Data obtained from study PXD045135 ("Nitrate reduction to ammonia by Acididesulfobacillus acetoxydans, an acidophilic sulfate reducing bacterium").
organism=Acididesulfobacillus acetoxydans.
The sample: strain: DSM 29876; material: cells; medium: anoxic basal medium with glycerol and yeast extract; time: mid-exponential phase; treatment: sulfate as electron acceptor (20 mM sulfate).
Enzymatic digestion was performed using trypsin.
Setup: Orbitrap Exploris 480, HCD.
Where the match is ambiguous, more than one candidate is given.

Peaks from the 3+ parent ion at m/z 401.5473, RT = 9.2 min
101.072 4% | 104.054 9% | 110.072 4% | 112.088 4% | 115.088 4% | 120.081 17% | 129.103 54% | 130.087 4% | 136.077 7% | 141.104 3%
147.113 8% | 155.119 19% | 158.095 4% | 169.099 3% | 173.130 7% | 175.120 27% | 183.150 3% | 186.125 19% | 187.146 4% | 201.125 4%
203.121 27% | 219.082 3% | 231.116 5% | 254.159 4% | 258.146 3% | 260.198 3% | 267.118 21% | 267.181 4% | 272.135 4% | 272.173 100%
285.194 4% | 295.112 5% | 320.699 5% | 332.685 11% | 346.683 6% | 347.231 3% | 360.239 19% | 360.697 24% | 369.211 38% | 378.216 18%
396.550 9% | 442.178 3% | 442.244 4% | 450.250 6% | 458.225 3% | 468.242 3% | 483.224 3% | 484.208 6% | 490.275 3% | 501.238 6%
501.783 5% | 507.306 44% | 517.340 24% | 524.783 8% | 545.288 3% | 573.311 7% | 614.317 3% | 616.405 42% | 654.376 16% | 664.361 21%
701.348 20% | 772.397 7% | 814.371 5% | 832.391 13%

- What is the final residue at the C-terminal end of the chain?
  R = arginine.

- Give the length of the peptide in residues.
  10 residues in total.

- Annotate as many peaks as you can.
  272.173 y2
203.121 a2
175.120 y1
104.054 immonium M
772.397 y6
231.116 b2
101.072 immonium Q
112.088 immonium R-17
158.095 y1-17
258.146 y4^2+
458.225 internal SIQE

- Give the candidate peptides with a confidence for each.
  VMSIQEKDPR
Confidence: 0.95
Also possible: none

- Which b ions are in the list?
  b2.

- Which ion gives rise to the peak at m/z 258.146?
  The peak at m/z 258.146 is y4^2+: the last 4 residues (KDPR), charge 2+.

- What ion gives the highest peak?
  m/z 272.173 is identified as y2, representing the last 2 residues (PR), charge 1+.

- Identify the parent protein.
  RNA polymerase sigma factor SigA (sigA, A0A8S0Y4Z0), residues 6 to 15.